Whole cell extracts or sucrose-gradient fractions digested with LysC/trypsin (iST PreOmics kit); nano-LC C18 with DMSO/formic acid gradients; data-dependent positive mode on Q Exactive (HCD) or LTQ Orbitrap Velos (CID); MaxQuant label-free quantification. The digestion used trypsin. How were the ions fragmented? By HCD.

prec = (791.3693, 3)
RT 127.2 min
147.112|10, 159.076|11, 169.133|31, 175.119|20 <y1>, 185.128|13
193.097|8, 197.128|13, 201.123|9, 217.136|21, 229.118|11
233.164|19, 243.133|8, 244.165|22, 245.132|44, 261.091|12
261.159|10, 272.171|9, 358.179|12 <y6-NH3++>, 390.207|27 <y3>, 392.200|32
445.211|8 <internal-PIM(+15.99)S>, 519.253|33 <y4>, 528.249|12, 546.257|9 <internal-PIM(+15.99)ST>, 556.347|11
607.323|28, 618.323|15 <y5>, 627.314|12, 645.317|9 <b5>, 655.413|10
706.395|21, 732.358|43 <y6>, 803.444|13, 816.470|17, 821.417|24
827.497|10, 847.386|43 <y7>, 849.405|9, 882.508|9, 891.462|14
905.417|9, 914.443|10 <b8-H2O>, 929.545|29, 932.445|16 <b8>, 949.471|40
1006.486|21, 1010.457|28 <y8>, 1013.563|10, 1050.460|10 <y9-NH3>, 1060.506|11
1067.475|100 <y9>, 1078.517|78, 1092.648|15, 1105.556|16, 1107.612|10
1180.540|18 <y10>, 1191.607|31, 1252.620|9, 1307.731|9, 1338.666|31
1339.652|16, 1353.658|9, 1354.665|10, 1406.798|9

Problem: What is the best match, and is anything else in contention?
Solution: WTPIM(+15.99)STVMEIGYDNVESQR, probability 0.98